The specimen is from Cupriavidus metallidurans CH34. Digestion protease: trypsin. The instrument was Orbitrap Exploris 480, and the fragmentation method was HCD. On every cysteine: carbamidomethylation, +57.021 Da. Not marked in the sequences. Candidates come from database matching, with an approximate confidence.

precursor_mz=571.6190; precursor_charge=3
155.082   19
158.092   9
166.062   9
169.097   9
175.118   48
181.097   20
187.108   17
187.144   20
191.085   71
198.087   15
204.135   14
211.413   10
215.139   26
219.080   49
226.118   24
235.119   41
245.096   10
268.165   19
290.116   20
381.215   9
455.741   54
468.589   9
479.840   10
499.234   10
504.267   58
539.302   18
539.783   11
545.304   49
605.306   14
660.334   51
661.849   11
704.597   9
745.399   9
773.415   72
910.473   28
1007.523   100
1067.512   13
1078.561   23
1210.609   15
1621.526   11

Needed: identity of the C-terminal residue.
Arginine, symbol R.

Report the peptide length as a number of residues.
16 residues in total.

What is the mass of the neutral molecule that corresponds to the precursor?
The m/z less the proton mass (1.00728), all multiplied by 3, is 1711.835 Da.

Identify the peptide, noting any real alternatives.
M[+15.9949]AATLMAPHIDAAVER
Assignment confidence: near certain, 99%
Runners-up: none

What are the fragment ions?
175.118 -> y1, 545.304 -> y5, 660.334 -> y6, 773.415 -> y7, 910.473 -> y8, 455.741 -> y8(2+), 1007.523 -> y9, 504.267 -> y9(2+), 1078.561 -> y10, 539.783 -> y10(2+), 605.306 -> y11(2+), 661.849 -> y12(2+), 219.080 -> b2, 290.116 -> b3, 158.092 -> y1-NH3, 155.082 -> b2-CH4SO, 226.118 -> b3-CH4SO, 191.085 -> a2, 169.097 -> int. AP, 187.144 -> int. TL-CO, 215.139 -> int. TL, 235.119 -> int. PH